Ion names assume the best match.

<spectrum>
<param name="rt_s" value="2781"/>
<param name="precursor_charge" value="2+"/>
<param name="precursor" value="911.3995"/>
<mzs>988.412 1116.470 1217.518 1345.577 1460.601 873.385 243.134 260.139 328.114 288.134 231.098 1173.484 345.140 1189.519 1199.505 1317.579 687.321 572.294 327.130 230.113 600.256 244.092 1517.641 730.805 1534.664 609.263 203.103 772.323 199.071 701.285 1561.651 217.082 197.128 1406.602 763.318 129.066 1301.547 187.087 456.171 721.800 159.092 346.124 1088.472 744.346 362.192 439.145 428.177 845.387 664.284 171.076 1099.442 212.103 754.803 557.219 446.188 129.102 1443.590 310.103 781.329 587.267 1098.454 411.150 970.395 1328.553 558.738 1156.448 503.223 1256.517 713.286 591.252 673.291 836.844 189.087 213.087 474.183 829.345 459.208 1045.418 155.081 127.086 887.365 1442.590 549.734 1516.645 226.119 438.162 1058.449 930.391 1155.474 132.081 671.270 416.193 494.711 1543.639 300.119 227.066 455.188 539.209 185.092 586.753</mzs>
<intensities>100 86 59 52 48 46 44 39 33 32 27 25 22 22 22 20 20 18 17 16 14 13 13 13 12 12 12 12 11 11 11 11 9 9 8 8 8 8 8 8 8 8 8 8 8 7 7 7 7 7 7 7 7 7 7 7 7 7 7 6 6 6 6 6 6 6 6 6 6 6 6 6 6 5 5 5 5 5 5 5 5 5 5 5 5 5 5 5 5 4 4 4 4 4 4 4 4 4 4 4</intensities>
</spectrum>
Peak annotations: 988.41 [b8] | 1116.47 [b9] | 1217.52 [b10] | 1345.58 [b11] | 1460.60 [b12] | 873.39 [b7] | 243.13 [y2-H2O] | 260.14 [a2] | 328.11 [int(DTE-H2O)] | 288.13 [b2] | 231.10 [int(TE)] | 345.14 [int(DQT)] | 1189.52 [a10] | 1199.51 [b10-H2O] | 1317.58 [a11] | 687.32 [b5] | 572.29 [b4] | 327.13 [int(DQT-H2O)] | 230.11 [int(QT)] | 600.26 [b10-H2O²⁺] | 244.09 [int(DQ)] | 1517.64 [y13-NH3] | 730.81 [b12²⁺] | 1534.66 [y13] | 609.26 [b10²⁺] | 203.10 [int(TE-CO)] | 772.32 [b13-H2O²⁺] | 199.07 [int(DT-H2O)] | 1561.65 [b13] | 217.08 [int(DT)] | 1406.60 [y12] | 721.80 [b12-H2O²⁺] | 159.09 [imm. W] | 346.12 [int(DTE)] | 1088.47 [a9] | 744.35 [b6] | 362.19 [y3] | 845.39 [a7] | 664.28 [b11-H2O²⁺] | 1099.44 [b9-NH3] | 212.10 [int(QT-H2O)] | 446.19 [int(TQDT)] | 1443.59 [b12-NH3] | 781.33 [b13²⁺] | 587.27 [y5-H2O] | 1098.45 [b9-H2O] | 970.40 [b8-H2O] | 1328.55 [b11-NH3] | 558.74 [b9²⁺] | 673.29 [b11²⁺] | 836.84 [b14-H2O²⁺] | 189.09 [int(DT-CO)] | 213.09 [int(TE-H2O)] | 474.18 [int(EDQT)] | 459.21 [y4-H2O] | 1442.59 [b12-H2O] | 549.73 [b9-H2O²⁺] | 1516.65 [y13-H2O] | 416.19 [b3] | 494.71 [b8²⁺] | 1543.64 [b13-H2O]
Peptide: TWQRDGEDQTQDTEL
How sure: 99%
Modified residues: none
Formula: C74H112N22O32
Backbone bonds with an ion: 12 of 14
Observed mass: 1820.784 Da
Order not shown by the fragments: T1-W2, E14-L15

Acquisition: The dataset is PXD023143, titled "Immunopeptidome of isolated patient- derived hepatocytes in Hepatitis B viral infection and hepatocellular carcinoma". Sample species: Homo sapiens. Experimental condition: extract: HLA-I bound peptides (immunoprecipitation). Data were acquired on peptides that had not been treated with a protease. Fragmentation: HCD; instrument: Orbitrap Fusion Lumos.